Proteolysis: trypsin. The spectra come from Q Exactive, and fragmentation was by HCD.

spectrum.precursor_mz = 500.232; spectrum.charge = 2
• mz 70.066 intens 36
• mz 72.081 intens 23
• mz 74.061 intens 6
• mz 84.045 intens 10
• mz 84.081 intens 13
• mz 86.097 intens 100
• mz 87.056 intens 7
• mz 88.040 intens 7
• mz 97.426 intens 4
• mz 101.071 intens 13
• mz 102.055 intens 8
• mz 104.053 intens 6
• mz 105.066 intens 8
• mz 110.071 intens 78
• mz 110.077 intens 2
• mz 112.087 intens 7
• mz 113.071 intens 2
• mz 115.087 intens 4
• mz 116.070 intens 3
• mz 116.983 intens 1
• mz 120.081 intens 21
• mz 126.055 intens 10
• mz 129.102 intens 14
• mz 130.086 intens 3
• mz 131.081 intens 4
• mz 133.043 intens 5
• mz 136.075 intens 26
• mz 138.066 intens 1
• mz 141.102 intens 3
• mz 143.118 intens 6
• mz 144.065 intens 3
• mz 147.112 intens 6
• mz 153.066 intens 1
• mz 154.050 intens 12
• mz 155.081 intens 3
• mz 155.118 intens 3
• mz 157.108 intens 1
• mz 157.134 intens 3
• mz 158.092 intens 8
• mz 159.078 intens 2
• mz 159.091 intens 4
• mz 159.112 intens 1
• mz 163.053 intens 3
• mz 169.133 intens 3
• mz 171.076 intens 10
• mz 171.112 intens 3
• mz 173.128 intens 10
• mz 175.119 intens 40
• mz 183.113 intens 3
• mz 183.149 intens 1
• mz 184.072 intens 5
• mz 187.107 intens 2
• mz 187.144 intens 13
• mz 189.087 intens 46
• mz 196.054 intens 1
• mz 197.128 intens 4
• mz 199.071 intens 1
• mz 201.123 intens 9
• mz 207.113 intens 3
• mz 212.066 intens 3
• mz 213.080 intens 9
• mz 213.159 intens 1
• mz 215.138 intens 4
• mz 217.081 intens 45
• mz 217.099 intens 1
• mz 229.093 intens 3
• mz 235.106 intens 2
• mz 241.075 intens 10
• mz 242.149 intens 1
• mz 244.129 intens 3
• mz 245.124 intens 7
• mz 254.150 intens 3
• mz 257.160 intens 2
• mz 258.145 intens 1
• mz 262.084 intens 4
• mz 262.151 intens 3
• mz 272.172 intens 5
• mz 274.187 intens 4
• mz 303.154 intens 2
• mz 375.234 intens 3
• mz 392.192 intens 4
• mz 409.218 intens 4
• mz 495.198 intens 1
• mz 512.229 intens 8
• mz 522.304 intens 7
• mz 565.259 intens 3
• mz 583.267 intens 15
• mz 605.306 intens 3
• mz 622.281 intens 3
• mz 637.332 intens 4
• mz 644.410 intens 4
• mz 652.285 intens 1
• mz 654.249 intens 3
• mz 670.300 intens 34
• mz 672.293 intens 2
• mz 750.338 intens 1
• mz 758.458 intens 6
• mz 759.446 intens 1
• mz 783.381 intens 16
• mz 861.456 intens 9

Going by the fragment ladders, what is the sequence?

The uncharged mass of the precursor at m/z 500.232 (2+) is 998.449 Da.

The y-ion series, read from the C-terminus, with a start of 19.018 (water plus a proton):
y1 175.119: +156.101 = R
y2 262.151: +87.032 = S
y3 409.218: +147.067 = F
y4 512.229: +103.011 = C
y5 583.267: +71.038 = A
y6 670.300: +87.033 = S
y7 783.381: +113.081 = L/I
Difference between MH+ and the last y ion: 216.08 = a gap that could be D + T, or E + S

Sequence with mass gaps: (216.08 Da)LSACFSR. Leu and Ile weigh the same, so both are written L.

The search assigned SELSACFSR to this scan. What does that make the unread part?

Gap 216.08 -> SE (216.075)
Whole peptide: calculated 998.449 Da, measured 998.449.

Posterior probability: 99%
Labelled peaks: 84.05 = imm. E-H2O, 86.10 = imm. L/I, 102.06 = imm. E, 112.09 = imm. R-NH3, 120.08 = imm. F, 131.08 = SA-CO internal, 157.11 = y1-H2O+, 158.09 = y1-NH3+, 159.08 = SA internal, 173.13 = LS-CO internal, 175.12 = y1+, 183.11 = LS-H2O internal, 189.09 = a2+, 199.07 = b2-H2O+, 201.12 = LS internal, 207.11 = FS-CO internal, 217.08 = b2+, 217.10 = FS-H2O internal, 235.11 = FS internal, 245.12 = y2-NH3+, 262.08 = SAC internal, 262.15 = y2+, 392.19 = y7++, 409.22 = y3+, 495.20 = y4-NH3+, 512.23 = y4+, 565.26 = y5-H2O+, 583.27 = y5+, 652.29 = y6-H2O+, 670.30 = y6+, 783.38 = y7+